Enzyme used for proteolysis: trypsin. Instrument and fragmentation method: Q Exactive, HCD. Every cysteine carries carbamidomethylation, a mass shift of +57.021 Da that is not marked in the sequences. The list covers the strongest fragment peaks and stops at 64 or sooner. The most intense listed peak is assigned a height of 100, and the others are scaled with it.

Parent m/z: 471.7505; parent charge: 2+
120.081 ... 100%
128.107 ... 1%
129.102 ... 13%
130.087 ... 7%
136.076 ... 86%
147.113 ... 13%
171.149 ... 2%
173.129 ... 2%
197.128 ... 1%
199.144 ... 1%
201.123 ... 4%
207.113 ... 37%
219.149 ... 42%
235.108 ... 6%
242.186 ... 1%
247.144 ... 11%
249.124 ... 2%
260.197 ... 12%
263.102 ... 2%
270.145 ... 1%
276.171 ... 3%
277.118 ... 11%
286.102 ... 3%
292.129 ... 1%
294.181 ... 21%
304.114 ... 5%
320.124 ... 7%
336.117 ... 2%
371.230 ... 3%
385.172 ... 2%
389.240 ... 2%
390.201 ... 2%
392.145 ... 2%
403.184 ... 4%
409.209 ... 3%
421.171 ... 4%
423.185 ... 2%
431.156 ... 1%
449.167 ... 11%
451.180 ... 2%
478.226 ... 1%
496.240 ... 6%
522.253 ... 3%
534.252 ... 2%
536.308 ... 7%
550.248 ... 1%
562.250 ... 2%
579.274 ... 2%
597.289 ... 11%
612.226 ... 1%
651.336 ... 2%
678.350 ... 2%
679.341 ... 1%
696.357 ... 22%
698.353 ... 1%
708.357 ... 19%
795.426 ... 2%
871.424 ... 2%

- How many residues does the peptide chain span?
  Its length is 8 residues.

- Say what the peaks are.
  147.11 (y1); 294.18 (y2); 409.21 (y3); 496.24 (y4); 597.29 (y5); 696.36 (y6); 795.43 (y7); 247.14 (b2); 129.10 (y1-18); 130.09 (y1-17); 276.17 (y2-18); 478.23 (y4-18); 579.27 (y5-18); 678.35 (y6-18); 219.15 (a2); 171.15 (VV-28 internal); 173.13 (VT-28 internal); 199.14 (VV internal); 201.12 (VT internal); 235.11 (DF-28 internal); 263.10 (DF internal); 286.10 (TSD-18 internal); 304.11 (TSD internal); 403.18 (VTSD internal); 451.18 (TSDF internal); 120.08 (Imm-F)

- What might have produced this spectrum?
  FVVTSDFK
Certainty: 99%

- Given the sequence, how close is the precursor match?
  Expected m/z 471.7502; deviation +0.7 ppm.